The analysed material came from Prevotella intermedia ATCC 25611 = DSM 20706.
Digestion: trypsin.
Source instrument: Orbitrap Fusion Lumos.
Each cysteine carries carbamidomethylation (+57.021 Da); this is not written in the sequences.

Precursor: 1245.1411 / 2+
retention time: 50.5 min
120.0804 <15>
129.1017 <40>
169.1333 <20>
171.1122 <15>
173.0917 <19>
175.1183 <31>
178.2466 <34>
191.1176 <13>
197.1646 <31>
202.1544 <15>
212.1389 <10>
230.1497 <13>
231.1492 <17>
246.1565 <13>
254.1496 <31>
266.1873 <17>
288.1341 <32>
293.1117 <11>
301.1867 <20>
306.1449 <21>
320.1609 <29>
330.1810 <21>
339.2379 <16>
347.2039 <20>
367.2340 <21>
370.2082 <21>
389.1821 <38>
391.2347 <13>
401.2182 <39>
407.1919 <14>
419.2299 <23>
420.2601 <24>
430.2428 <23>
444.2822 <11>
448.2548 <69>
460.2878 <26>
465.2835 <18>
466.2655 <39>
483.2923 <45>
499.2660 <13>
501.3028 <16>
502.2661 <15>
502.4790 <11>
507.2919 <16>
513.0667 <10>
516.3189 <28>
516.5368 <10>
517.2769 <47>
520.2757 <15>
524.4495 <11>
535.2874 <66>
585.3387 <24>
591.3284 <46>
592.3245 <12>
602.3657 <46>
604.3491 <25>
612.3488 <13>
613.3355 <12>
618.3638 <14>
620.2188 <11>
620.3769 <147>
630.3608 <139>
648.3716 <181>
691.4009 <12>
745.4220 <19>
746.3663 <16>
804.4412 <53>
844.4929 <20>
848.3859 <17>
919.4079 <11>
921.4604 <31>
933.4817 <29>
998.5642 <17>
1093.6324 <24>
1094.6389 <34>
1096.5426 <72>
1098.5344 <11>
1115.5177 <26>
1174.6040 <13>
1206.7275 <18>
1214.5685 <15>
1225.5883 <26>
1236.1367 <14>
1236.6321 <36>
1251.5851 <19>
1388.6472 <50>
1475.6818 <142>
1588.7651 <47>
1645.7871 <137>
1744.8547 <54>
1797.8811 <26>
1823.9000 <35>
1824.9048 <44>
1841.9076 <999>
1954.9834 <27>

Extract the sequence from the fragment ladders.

Precursor at m/z 1245.1411 and 2+, hence neutral mass 2488.268 Da.

Beginning at water plus a proton (19.018), read the y ions from the C-terminus:
y1 175.1183: +156.1005 = R
y2 246.1565: +71.0382 = A
y3 347.2039: +101.0474 = T
y4 460.2878: +113.0839 = L/I
y5 591.3284: +131.0406 = M
y7 804.4412: +213.1128 = a gap that could be G + R, or N + V
y8 933.4817: +129.0405 = E
y9 1096.5426: +163.0609 = Y
y10 1225.5883: +129.0457 = E
y11 1388.6472: +163.0589 = Y
y12 1475.6818: +87.0346 = S
y13 1588.7651: +113.0833 = L/I
y14 1645.7871: +57.0220 = G
y15 1744.8547: +99.0676 = V
y16 1841.9076: +97.0529 = P
y17 1954.9834: +113.0758 = L/I
Remainder from the last y ion to MH+: 534.29 = an unassigned stretch

The b series goes from the N-terminus, and its starting value is a proton (1.007):
b2 230.1497: +229.1424 = a gap that could be K + T
b3 301.1867: +71.0370 = A
b4 448.2548: +147.0681 = F
b5 535.2874: +87.0326 = S
b6 648.3716: +113.0842 = L/I
b7 745.4220: +97.0504 = P
b8 844.4929: +99.0709 = V

These singly charged ions give only part of the sequence: [gap 229.1424]AFSLPVGLSYEYE[gap 213.1128]MLTAR. I and L are not distinguished.

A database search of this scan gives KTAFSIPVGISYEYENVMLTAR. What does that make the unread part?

The gap of 229.1424 is KT, calculated 229.143.
The gap of 213.1128 is NV, calculated 213.111.
Calculated mass 2488.267 Da; observed 2488.268 Da.

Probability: 0.99
Matched peaks: imm. F 120.0804 | internal-GI 171.1122 | internal-TA 173.0917 | y1 175.1183 | a2 202.1544 | b2-H2O 212.1389 | b2 230.1497 | y2 246.1565 | internal-PVG 254.1496 | internal-AFS-H2O 288.1341 | internal-YE 293.1117 | b3 301.1867 | internal-AFS 306.1449 | internal-TAF 320.1609 | y3-NH3 330.1810 | y3 347.2039 | internal-IPVG 367.2340 | internal-TAFS 407.1919 | internal-AFSI 419.2299 | a4 420.2601 | b4-H2O 430.2428 | b4 448.2548 | y4 460.2878 | a5 507.2919 | b5-H2O 517.2769 | b5 535.2874 | y5 591.3284 | a6 620.3769 | b6-H2O 630.3608 | b6 648.3716 | b7 745.4220 | y7 804.4412 | b8 844.4929 | y16++ 921.4604 | y8 933.4817 | y9 1096.5426 | y10 1225.5883 | precursor-H2O++ 1236.1367 | precursor-NH3++ 1236.6321 | y11 1388.6472 | y12 1475.6818 | y13 1588.7651 | y14 1645.7871 | y15 1744.8547 | y16-H2O 1823.9000 | y16-H2O isotope 1824.9048 | y16 1841.9076 | y17 1954.9834